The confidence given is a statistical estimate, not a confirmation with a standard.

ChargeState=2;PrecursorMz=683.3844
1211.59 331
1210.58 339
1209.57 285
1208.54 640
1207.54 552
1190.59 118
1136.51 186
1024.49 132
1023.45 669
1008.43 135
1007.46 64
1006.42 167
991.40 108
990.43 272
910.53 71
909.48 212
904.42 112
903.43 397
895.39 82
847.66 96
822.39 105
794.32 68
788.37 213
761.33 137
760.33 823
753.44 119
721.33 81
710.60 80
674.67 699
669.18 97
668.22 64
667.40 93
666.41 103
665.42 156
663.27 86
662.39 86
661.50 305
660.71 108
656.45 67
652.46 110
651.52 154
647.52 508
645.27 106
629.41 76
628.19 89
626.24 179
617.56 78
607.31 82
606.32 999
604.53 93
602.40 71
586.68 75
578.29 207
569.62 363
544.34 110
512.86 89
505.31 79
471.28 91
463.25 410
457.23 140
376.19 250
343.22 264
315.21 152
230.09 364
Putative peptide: (+229.16)-IQTTDDSK(+229.16) 0.99
Modifications: a TMT 6/10/11-plex tag on the N-terminus and a TMT 6/10/11-plex tag on K8
Monoisotopic mass: 1364.7553 Da
Precursor mass error: -0.8 ppm
Explained intensity: 33%
Species: Mus musculus
Stretches of unproven order: T4-D5
Labelled peaks: a1 (315.21) | b1 (343.22) | y1 (376.19) | y2 (463.25) | b2 (471.28) | a3 (544.34) | y3 (578.29) | b4-NH3 (656.45) | parent-H2O++ (674.67) | b5 (788.37) | y5 (794.32) | y6 (895.39) | b6 (903.43) | b6 13C (904.42) | b7 (990.43) | b7 13C (991.40) | y7-NH3 (1006.42) | y7-NH3 13C (1007.46) | y7 (1023.45) | y7 13C (1024.49)

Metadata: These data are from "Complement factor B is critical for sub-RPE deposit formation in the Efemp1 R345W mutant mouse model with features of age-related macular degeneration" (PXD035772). The sample under study is from Mus musculus. Protein digestion was performed with trypsin. MS instrument: Orbitrap Fusion Lumos | fragmentation: CID. The fragment scans are low resolution (about ±0.5 m/z).